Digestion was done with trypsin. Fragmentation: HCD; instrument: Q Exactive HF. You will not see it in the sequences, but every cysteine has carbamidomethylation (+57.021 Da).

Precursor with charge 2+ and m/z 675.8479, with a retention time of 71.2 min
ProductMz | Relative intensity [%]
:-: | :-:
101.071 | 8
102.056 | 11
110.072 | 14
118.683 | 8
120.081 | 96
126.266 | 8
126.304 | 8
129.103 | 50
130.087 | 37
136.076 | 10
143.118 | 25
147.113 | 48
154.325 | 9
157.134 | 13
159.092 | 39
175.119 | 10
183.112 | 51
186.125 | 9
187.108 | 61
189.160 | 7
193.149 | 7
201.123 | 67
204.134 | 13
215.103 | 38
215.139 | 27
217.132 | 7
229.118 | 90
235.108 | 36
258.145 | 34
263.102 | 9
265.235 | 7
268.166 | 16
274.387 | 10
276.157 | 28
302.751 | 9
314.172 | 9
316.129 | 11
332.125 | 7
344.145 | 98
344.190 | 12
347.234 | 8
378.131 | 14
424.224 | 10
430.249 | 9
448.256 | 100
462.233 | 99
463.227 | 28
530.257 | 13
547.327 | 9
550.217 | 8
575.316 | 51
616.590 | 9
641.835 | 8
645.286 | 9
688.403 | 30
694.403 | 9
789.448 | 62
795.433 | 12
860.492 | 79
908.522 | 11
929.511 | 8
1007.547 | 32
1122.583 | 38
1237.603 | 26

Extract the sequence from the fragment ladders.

In neutral form, the 2+ precursor at m/z 675.8479 has a mass of 1349.681 Da.

Stepping through the y ions from the C-terminus, beginning from water plus a proton (19.018):
y1 147.113: +128.095 = K
y2 276.157: +129.044 = E
y3 462.233: +186.076 = W
y4 575.316: +113.083 = L/I
y5 688.403: +113.087 = L/I
y6 789.448: +101.045 = T
y7 860.492: +71.044 = A
y8 1007.547: +147.055 = F
y9 1122.583: +115.036 = D
y10 1237.603: +115.020 = D
From the final y ion to the whole peptide (MH+): 113.09 = L/I

b ladder from the N-terminus, baseline proton = 1.007:
b2 229.118: +228.111 = a gap that could be D + L/I, or E + V, or M + P
b3 344.145: +115.027 = D

Matched to LDDFATLLWEK, 1349.687 Da calc. The ladders do not distinguish L from I.

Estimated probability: 99%
Peak identities:
- Imm-E, 102.06
- Imm-F, 120.08
- y1-H2O+, 129.10
- y1-NH3+, 130.09
- y1+, 147.11
- Imm-W, 159.09
- a2+, 201.12
- int(TL), 215.14
- b2+, 229.12
- int(DF-CO), 235.11
- y2-H2O+, 258.15
- int(DF), 263.10
- y2+, 276.16
- int(WE), 316.13
- b3+, 344.15
- int(DDF), 378.13
- y3+, 462.23
- y4+, 575.32
- b6-H2O+, 645.29
- y5+, 688.40
- y6+, 789.45
- y7+, 860.49
- y8+, 1007.55
- y9+, 1122.58
- y10+, 1237.60
Looks chimeric with: DVVELTFVPFGK, 2+, precursor 675.87. Ions: y2+ 204.13, b2+ 215.10, b3+ 314.17, y4+ 448.26, y5+ 547.33, y8+ 908.52